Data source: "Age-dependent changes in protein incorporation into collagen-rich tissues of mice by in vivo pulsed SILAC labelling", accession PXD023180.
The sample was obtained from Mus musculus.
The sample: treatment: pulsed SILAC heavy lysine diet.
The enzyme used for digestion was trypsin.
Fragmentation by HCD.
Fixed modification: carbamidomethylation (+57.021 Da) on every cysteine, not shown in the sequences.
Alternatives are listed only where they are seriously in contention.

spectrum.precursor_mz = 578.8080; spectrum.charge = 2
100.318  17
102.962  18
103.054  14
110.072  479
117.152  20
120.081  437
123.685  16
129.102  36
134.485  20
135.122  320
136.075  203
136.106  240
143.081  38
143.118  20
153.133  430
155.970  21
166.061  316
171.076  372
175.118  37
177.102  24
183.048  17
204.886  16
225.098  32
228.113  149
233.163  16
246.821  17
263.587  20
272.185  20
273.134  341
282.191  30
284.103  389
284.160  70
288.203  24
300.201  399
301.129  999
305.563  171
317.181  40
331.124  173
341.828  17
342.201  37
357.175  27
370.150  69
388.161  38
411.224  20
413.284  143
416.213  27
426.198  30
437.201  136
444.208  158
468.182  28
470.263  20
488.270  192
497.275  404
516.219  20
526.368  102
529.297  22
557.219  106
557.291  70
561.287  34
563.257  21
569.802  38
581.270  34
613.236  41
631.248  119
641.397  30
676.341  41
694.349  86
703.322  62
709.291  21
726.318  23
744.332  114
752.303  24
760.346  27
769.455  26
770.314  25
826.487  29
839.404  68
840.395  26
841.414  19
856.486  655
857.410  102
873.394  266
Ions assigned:
ion	m/z
y(1)	153.13
y(2)	300.20
y(3)	413.28
y(4)	526.37
y(5)	641.40
y(6)	769.46
y(7)	856.49
y(8)^2	497.28
b(2)	301.13
b(3)	388.16
b(4)	516.22
b(5)	631.25
b(6)	744.33
b(7)	857.41
y(1)-H2O	135.12
y(1)-NH3	136.11
y(2)-H2O	282.19
y(8)-H2O^2	488.27
b(3)-H2O	370.15
b(5)-H2O	613.24
b(6)-H2O	726.32
b(7)-H2O	839.40
b(7)-NH3	840.40
a(2)	273.13
prec-H2O^2	569.80
HS internal	225.10
SQD internal	331.12
DLL internal	342.20
QDL internal	357.18
SQDL internal	444.21
HSQD internal	468.18
QDLL internal	470.26
Imm-H	110.07
Imm-F	120.08
Imm-Y	136.08
Top hit: YHSQDLLFK(+6) (prob. 99%)
Calculated monoisotopic mass: 1155.6020 Da
Mass error: -0.5 ppm
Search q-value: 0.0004
Protein: Melanotransferrin (Meltf, Q9R0R1)
Residues: 666-674
Neutral mass: 1155.601 Da
Order not fixed by the main ion series: none